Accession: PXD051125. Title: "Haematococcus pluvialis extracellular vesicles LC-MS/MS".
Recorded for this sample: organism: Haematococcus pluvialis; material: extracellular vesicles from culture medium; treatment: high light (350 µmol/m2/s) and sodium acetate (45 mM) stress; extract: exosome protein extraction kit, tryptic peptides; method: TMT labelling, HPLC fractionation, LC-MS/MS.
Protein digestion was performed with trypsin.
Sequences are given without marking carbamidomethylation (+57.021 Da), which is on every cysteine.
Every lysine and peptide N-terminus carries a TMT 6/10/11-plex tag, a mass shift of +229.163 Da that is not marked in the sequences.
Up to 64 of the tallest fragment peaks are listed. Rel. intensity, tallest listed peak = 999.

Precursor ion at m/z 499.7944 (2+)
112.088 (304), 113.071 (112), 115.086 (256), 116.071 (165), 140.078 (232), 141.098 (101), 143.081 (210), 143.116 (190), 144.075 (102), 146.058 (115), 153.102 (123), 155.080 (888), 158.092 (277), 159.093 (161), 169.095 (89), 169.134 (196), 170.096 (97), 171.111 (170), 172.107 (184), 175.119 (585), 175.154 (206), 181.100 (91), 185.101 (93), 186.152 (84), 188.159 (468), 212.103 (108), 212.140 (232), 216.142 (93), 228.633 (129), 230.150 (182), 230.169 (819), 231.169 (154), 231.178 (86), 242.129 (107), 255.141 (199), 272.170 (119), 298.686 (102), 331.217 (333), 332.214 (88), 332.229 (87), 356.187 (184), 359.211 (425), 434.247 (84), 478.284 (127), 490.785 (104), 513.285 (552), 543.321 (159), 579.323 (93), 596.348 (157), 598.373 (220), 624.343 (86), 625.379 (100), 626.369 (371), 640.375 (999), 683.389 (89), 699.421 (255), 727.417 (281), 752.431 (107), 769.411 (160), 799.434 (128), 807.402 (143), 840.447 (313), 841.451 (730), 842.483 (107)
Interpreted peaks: {"640.375": "y6", "230.169": "cleaved tag", "175.119": "y1", "513.285": "b3", "359.211": "b1", "626.369": "b4", "331.217": "a1", "727.417": "b5", "158.092": "y1-NH3", "699.421": "a5", "598.373": "a4", "255.141": "y2-NH3", "356.187": "y3-NH3", "543.321": "y5", "272.170": "y2", "490.785": "parent-H2O^2"}
Candidate: EPGLTPR [high]
Modifications: only the fixed ones; Elemental formula: C41[13C]4H76N11[15N]O13; Theoretical neutral mass: 997.5759 Da; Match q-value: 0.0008